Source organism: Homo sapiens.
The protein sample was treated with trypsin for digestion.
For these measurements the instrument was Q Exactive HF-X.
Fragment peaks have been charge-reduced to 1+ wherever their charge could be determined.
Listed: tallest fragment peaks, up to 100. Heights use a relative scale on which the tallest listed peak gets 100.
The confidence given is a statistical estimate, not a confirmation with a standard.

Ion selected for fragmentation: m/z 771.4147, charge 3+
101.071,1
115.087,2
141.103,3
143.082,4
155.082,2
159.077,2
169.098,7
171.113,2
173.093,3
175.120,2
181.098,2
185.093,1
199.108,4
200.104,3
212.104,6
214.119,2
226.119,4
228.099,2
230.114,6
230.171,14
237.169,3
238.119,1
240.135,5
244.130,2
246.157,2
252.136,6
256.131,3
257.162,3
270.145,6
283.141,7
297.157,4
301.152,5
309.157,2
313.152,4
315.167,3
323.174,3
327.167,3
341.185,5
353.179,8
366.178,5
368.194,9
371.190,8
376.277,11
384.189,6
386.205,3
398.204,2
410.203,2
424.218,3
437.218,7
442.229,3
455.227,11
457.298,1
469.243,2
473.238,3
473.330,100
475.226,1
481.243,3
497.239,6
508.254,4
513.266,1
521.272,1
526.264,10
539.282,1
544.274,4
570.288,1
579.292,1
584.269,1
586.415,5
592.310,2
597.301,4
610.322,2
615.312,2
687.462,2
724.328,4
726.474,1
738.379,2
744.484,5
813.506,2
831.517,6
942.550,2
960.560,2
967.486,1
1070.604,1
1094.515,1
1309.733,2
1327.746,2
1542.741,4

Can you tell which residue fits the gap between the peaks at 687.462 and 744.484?
Measured gap 57.022 versus residue mass 57.021: a match to glycine (G).

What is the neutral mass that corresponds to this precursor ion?
The calculation (m/z − 1.00728) × 3 returns 2311.222 Da.

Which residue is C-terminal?
Lysine, K.

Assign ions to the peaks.
376.277 (y1 +K[+229.1629]) | 473.330 (y2 +P) | 237.169 (y2(2+)) | 586.415 (y3 +I) | 687.462 (y4 +T) | 744.484 (y5 +G) | 831.517 (y6 +S) | 960.560 (y7 +E) | 1327.746 (y11) | 143.082 (b2 +AA) | 230.114 (b3 +S) | 301.152 (b4 +A) | 473.238 (b6 +AT) | 544.274 (b7 +A) | 615.312 (b8 +A) | 726.474 (y5-18) | 813.506 (y6-18) | 942.550 (y7-18) | 1070.604 (y8-18) | 1309.733 (y11-18) | 212.104 (b3-18) | 283.141 (b4-18) | 455.227 (b6-18) | 526.264 (b7-18) | 597.301 (b8-18) | 967.486 (b12-18) | 115.087 (a2) | 141.103 (int(AP-28)) | 155.082 (int(AT-18)) | 159.077 (int(AS)) | 169.098 (int(AP)) | 171.113 (int(PT-28)) | 173.093 (int(AT)) | 181.098 (int(PT-18)) | 199.108 (int(PT)) | 200.104 (int(AQ)) | 226.119 (int(AAT-18)) | 240.135 (int(AAP)) | 244.130 (int(AAT)) | 252.136 (int(APT-18)) | 270.145 (int(APT)) | 315.167 (int(AATA)) | 341.185 (int(TAAP)) | 368.194 (int(PAAQ)) | 497.239 (int(PAAQE)) | 539.282 (int(PTATPA)) | 584.269 (int(PAAQES)) | 101.071 (imm. Q) | 230.171 (whole tag)

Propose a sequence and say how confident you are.
AASAATAAPTATPAAQESGTIPK[+229.1629] (99%)

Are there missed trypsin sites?
There are none.

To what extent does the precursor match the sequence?
theoretical_mz=771.4147; error=0.0 ppm.

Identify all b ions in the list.
b2, b3, b4, b6, b7 and b8.